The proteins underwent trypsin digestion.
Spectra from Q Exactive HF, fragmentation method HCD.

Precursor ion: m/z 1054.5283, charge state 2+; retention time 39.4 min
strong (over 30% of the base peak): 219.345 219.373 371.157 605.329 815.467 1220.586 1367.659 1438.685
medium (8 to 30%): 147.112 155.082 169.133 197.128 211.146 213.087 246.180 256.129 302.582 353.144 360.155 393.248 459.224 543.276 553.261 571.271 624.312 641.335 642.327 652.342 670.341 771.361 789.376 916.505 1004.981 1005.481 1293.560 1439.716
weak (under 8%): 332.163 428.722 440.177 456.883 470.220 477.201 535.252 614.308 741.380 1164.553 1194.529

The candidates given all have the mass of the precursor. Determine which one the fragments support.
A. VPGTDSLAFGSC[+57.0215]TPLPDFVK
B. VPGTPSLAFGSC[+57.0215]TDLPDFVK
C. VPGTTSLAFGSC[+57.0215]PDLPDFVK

Candidate A, VPGTDSLAFGSC[+57.0215]TPLPDFVK.

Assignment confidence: 0.99
Fragment assignments: y5 605.329, y7 815.467, int(PGTD) 371.157, y13 1438.685, y11 1220.586, y12 1367.659, int(PDF) 360.155, int(PD) 213.087, int(PDFV) 459.224, y3 393.248, int(PGT) 256.129, a2 169.133, y19 2+ M+1 1005.481, y2 246.180, b13 1293.560, y8 916.505, y1 147.112, int(PGTDSL) 571.271, b7 670.341, b2 197.128, y19 2+ 1004.981, b7-H2O 652.342, int(PG) 155.082, b5 470.220, b8 741.380